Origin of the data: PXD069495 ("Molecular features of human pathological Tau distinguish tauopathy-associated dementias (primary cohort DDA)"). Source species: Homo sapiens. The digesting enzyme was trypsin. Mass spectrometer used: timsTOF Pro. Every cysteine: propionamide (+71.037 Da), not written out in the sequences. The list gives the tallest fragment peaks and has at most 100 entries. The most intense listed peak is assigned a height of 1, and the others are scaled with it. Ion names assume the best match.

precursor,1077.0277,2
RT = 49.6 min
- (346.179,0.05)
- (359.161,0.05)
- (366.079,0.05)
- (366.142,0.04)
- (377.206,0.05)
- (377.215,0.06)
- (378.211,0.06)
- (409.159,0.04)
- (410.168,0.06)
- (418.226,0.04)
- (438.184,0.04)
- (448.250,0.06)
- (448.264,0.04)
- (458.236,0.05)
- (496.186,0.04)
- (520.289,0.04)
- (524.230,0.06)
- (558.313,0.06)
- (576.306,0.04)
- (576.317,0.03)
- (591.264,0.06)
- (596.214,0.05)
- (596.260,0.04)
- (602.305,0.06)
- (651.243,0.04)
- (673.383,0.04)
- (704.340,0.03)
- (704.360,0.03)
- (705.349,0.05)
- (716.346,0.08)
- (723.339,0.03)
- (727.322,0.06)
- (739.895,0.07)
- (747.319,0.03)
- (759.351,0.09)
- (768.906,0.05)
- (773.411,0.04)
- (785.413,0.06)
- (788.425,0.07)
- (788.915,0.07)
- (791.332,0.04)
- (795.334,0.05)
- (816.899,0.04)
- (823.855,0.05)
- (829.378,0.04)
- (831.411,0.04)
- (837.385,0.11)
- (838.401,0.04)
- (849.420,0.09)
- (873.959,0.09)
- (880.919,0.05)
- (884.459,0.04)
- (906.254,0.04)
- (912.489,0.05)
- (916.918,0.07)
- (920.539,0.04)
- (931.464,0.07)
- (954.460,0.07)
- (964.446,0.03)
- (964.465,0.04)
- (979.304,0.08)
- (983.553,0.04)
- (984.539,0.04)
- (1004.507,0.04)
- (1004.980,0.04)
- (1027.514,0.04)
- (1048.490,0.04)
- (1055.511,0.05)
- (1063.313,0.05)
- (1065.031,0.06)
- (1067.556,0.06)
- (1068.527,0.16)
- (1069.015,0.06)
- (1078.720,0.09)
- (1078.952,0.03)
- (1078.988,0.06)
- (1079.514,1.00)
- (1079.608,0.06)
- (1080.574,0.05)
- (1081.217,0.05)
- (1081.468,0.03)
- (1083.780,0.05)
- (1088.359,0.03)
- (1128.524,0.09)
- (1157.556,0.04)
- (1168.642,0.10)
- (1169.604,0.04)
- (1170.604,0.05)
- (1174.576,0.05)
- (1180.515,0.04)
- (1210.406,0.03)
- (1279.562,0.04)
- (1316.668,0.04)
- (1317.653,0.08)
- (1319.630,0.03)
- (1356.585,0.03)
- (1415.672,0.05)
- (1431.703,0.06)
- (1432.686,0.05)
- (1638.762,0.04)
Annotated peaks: y3 377.206 | y7 849.420 | y8 964.446 | y11 1317.653 | y12 1431.703 | y12(2+) 716.346 | b3 409.159 | y5-NH3 602.305 | y7-H2O 831.411 | b5-H2O 591.264 | b6-H2O 704.340 | b12-H2O 1415.672 | b13-NH3(2+) 759.351 | parent-NH3(2+) 1068.527
Sequence: ACYLSINPQKDETLETEK - 90%
Modified residues: only the fixed ones
Precursor mass error: +2.3 ppm
Backbone bonds with an ion: 6 of 17
Source protein: Alpha-centractin (ACTR1A, P61163)
Protein positions: 221-238
Taxon: Homo sapiens
Neutral mass: 2152.041 Da